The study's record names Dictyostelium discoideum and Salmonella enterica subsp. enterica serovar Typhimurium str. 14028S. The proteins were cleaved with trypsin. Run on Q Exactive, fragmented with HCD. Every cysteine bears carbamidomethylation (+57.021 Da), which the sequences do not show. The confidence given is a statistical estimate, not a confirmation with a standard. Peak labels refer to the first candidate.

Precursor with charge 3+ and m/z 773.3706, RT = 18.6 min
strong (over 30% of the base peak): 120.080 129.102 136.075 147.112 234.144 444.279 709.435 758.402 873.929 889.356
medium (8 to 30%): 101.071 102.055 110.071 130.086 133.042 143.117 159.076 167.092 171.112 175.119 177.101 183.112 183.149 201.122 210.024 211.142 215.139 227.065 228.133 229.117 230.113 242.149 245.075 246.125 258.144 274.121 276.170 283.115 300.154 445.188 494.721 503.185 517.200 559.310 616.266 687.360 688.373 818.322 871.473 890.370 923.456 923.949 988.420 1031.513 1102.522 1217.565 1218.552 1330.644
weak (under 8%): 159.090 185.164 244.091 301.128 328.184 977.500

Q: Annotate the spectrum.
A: 147.112 = y(1) +K; 234.144 = y(2) +S; 444.279 = y(4) +PL; 559.310 = y(5) +D; 687.360 = y(6) +Q; 758.402 = y(7) +A; 871.473 = y(8) +L; 1031.513 = y(9) +C; 1217.565 = y(11) +DA; 1330.644 = y(12) +L; 274.121 = b(2) +IC; 517.200 = b(4) +DQ; 616.266 = b(5) +V; 818.322 = b(7) +SD; 889.356 = b(8) +A; 988.420 = b(9) +V; 129.102 = y(1)-H2O; 130.086 = y(1)-NH3; 246.125 = a(2); 300.154 = internal LDA; 328.184 = internal VLD; 503.185 = internal CDQV; 101.071 = immonium Q; 133.042 = immonium C(cam)

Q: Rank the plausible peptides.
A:
1. ICDQVSDAVLDACLAQDPLSK [firm]

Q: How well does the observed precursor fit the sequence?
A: The calculated value is m/z 773.3716, and the resulting error is -1.3 ppm.

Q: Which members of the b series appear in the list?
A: b2, b4, b5, b7, b8 and b9.

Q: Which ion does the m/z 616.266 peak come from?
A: Ion b(5) is the peak at m/z 616.266: the first 5 residues (ICDQV), charge 1+.